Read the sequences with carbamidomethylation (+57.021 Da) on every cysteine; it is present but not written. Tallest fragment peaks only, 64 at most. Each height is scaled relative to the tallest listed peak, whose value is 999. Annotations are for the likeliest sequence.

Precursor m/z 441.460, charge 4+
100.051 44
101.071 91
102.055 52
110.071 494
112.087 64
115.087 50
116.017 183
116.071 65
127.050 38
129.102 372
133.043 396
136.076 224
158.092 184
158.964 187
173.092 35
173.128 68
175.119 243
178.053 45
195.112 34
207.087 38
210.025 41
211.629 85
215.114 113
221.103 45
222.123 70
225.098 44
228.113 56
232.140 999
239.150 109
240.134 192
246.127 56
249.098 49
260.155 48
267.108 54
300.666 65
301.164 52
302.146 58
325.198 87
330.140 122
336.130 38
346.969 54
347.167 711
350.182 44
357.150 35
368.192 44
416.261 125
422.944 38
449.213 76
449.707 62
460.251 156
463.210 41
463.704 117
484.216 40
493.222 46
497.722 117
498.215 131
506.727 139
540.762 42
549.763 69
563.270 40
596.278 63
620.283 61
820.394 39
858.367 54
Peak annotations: 175.119 -> y1 +R; 232.140 -> y2 +G; 347.167 -> y3 +N(+0.98); 460.251 -> y4 +I; 620.283 -> y5 +C; 820.394 -> y7 +SI; 158.092 -> y1-NH3; 215.114 -> y2-NH3; 330.140 -> y3-NH3; 239.150 -> b2-H2O; 240.134 -> b2-NH3; 368.192 -> b3-NH3; 463.210 -> b7-H2O++; 463.704 -> b7-NH3++; 506.727 -> b8-H2O++; 563.270 -> b9-H2O++; 101.071 -> a1; 207.087 -> internal HS-H2O; 225.098 -> internal HS; 249.098 -> internal EH-H2O; 267.108 -> internal EH; 498.215 -> internal HSIC; 102.055 -> immonium E; 110.071 -> immonium H; 112.087 -> immonium R-NH3; 133.043 -> immonium C(cam); 136.076 -> immonium Y
First choice: QKQEYEHSICIN(+0.98)GR
ID confidence: 0.90
Modified residues: deamidation on N12; Share of listed intensity explained: 65%; Bond coverage: 6 of 13; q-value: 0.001; From protein: Complement factor H (Cfh, Q91YB6); Residues: 782-795; Species: Rattus norvegicus; Neutral mass: 1761.811 Da; Stretches of unproven order: Q1-H7, S8-I9

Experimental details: Species sampled: Rattus norvegicus. The study defines the protein composition of scent marks deposited by female rats and compares it with voided urine and clitoral gland extracts to identify the tissue origin of scent proteins. Samples come from Brown Norway and Wistar Han laboratory females and from wild-caught females, and were analysed by label-free quantitative proteomics. Digest: trypsin.